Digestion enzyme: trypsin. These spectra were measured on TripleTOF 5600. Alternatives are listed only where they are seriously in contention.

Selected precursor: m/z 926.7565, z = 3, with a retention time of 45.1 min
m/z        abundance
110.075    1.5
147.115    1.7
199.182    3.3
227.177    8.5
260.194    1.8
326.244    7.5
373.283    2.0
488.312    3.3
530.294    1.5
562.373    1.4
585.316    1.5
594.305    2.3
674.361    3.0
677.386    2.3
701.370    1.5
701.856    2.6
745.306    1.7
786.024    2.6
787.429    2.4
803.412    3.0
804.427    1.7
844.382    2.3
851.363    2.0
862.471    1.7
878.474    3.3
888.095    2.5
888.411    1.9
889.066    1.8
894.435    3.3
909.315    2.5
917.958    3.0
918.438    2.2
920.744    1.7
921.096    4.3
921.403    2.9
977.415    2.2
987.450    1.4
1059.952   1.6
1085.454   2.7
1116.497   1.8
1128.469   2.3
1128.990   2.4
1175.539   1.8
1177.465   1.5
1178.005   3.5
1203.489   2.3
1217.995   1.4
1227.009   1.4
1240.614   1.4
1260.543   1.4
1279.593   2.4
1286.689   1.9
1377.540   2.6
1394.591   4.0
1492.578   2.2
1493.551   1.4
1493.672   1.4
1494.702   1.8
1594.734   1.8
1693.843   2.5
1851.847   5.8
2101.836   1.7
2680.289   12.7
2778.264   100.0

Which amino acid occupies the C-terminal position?
Lysine [K].

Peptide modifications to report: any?
Yes. What should be reported: phosphorylation on S16.

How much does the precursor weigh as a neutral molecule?
Result 2777.248 Da; calc: (m/z − 1.00728) × 3.

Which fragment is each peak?
147.115 [y1], 199.182 [a2], 227.177 [b2], 260.194 [y2], 326.244 [b3], 373.283 [y3], 488.312 [y4], 562.373 [b5], 585.316 [b11-H2O^2+], 594.305 [b11^2+], 674.361 [y6], 677.386 [b6], 701.370 [b13^2+], 803.412 [y7], 851.363 [y22^3+], 862.471 [b8], 918.438 [y8], 920.744 [p-H2O^3+], 921.096 [p-NH3^3+], 987.450 [y9-H3PO4], 1059.952 [y19-H3PO4^2+], 1085.454 [y9], 1116.497 [y10-H3PO4], 1128.469 [y20-H3PO4^2+], 1177.465 [y20^2+], 1178.005 [y21-H3PO4^2+], 1203.489 [b21^2+], 1217.995 [y21-H2O^2+], 1227.009 [y21^2+], 1279.593 [y11-H3PO4], 1286.689 [b12], 1377.540 [y11], 1394.591 [y12-H3PO4], 1492.578 [y12], 1493.672 [y13-H3PO4], 1594.734 [y14-H3PO4], 1693.843 [b15], 2101.836 [y18]

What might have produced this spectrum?
LLVVHDGQSHTVDYES[+79.9663]DEGEDILK (prob. 99%)